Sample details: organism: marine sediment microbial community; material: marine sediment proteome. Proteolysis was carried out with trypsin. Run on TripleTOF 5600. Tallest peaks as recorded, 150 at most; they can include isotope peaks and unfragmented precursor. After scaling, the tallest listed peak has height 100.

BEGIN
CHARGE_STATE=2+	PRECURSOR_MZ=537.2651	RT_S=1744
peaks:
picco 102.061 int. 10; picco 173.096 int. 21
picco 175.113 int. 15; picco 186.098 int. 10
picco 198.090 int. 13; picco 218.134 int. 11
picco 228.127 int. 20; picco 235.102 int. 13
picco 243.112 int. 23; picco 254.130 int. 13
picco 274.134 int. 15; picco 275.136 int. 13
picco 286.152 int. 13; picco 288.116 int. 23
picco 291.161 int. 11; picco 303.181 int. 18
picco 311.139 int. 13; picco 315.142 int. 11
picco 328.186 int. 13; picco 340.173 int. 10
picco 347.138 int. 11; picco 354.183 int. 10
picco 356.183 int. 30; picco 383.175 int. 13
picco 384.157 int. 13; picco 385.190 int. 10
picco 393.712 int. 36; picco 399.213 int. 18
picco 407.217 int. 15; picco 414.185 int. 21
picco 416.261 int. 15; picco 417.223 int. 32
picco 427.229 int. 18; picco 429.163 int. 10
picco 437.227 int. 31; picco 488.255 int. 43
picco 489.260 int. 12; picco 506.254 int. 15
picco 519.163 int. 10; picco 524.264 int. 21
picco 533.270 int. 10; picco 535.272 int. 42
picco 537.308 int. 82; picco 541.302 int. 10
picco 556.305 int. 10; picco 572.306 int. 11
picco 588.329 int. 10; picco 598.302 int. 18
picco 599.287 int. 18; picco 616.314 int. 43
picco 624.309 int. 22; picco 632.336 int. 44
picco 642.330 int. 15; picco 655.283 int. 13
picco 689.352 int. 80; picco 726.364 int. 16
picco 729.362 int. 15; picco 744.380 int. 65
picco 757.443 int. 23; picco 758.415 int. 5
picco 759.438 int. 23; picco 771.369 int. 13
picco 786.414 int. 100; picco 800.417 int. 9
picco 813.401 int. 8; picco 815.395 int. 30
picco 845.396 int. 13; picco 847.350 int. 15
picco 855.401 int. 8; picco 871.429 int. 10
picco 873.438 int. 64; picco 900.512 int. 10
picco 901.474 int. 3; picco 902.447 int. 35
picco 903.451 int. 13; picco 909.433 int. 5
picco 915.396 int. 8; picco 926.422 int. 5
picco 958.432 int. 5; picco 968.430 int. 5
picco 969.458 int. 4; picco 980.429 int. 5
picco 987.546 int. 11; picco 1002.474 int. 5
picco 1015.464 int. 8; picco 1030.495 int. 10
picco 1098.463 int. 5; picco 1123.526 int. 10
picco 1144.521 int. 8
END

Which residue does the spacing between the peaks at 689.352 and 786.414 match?
For a gap of 97.062, the match is proline (P), with residue mass 97.053.

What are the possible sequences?
AESPGSELQR
Assignment confidence: firm, 99%

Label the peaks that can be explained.
y7 (786.414), y6 (689.352), y8 (873.438), y5 (632.336), y7++ (393.712), y8++ (437.227), b3 (288.116), y2 (303.181), y3 (416.261), y2-NH3 (286.152), y7-NH3++ (385.190), y9 (1002.474)

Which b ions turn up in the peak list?
b3.

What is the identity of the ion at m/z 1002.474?
The peak at m/z 1002.474 is assigned to y9, which represents the last 9 residues (ESPGSELQR), charge 1+.

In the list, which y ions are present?
y2, y3, y5, y6, y7, y8 and y9.